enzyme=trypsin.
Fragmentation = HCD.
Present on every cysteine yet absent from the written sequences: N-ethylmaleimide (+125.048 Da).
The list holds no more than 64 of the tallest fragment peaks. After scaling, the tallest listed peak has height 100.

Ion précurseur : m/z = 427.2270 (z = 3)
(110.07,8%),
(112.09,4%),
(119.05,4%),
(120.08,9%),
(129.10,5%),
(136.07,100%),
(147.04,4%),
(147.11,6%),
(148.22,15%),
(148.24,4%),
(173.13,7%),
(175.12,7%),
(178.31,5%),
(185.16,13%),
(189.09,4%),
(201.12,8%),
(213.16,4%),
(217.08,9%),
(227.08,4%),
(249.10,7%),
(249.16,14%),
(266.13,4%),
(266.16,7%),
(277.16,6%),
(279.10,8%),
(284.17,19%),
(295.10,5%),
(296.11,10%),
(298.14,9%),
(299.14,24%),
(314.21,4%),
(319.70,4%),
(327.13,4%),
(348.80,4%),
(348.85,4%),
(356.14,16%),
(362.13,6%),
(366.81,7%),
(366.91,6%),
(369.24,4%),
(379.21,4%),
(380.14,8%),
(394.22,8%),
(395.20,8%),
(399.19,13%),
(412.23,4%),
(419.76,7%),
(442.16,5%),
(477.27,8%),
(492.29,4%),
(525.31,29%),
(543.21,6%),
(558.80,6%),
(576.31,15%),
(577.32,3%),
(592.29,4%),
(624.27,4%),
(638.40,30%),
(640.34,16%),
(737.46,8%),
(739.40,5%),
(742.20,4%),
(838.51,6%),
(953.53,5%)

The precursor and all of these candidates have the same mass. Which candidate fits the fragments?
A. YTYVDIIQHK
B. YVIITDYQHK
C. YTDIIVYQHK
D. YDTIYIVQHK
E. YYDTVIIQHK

Selected: E, YYDTVIIQHK.

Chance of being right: 99%
Peak assignments: 110.07 = H immonium | 129.10 = y1-H2O | 136.07 = Y immonium | 147.11 = y1 | 173.13 = internal TV-CO | 185.16 = internal VI-CO | 189.09 = internal DT-CO | 201.12 = internal TV | 213.16 = internal VI | 217.08 = internal DT | 266.13 = internal QH | 266.16 = y2-H2O | 279.10 = internal YD | 284.17 = y2 | 299.14 = a2 | 314.21 = internal TVI | 319.70 = y5++ | 327.13 = b2 | 362.13 = internal YDT-H2O | 369.24 = y6++ | 379.21 = internal IQH | 380.14 = internal YDT | 394.22 = y3-H2O | 395.20 = y3-NH3 | 412.23 = y3 | 419.76 = y7++ | 442.16 = b3 | 492.29 = internal IIQH | 525.31 = y4 | 543.21 = b4 | 558.80 = y9++ | 624.27 = b5-H2O | 638.40 = y5 | 640.34 = precursor++ | 737.46 = y6 | 838.51 = y7 | 953.53 = y8